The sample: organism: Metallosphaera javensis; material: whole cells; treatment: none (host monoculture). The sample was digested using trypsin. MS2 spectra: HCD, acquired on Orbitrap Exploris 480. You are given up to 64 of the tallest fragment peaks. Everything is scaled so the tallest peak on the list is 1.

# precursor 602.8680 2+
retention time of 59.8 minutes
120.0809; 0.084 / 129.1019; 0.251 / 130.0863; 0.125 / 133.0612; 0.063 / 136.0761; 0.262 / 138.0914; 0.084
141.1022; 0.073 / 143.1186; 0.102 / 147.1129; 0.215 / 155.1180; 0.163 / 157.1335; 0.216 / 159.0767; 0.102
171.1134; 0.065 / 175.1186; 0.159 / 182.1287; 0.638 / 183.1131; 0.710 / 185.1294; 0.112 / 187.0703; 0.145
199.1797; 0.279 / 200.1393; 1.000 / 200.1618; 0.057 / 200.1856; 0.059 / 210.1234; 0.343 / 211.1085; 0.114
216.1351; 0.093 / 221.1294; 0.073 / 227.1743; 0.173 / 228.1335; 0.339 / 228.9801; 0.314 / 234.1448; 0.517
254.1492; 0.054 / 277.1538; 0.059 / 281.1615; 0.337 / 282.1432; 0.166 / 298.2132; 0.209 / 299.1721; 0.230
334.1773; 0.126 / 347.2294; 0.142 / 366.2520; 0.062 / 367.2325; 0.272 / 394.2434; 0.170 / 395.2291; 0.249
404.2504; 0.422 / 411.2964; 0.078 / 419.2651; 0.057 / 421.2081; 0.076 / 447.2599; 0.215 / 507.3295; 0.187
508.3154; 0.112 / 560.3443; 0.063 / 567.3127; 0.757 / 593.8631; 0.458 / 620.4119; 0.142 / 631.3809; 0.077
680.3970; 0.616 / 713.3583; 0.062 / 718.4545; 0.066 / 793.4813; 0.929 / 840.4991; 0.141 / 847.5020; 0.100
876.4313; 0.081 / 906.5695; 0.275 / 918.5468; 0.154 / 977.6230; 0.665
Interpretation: QVAILIYGLSK
Estimated confidence: 0.99
Other contenders: none found
Calculated mass: 1203.7227 Da
Explained intensity: 70%
Neutral mass: 1203.721 Da
Peak annotations: y1-H2O (129.10), y1-NH3 (130.09), imm Y (136.08), internal VA-CO (143.12), y1 (147.11), internal AI-CO (157.13), internal VA (171.11), internal AI (185.13), internal IL-CO (199.18), a2 (200.14), internal IL-CO isotope (200.19), b2-H2O (210.12), b2-NH3 (211.11), y2-H2O (216.14), internal IL (227.17), b2 (228.13), y2 (234.14), internal IY (277.15), b3-H2O (281.16), b3-NH3 (282.14), internal AIL (298.21), b3 (299.17), internal IYG (334.18), y3 (347.23), b4-H2O (394.24), b4-NH3 (395.23), y4 (404.25), internal AILI (411.30), internal YGLS (421.21), internal LIYG (447.26), b5-H2O (507.33), b5-NH3 (508.32), y5 (567.31), p-H2O 2+ (593.86), b6-H2O (620.41), y6 (680.40), y7 (793.48), b8-H2O (840.50), y8 (906.57)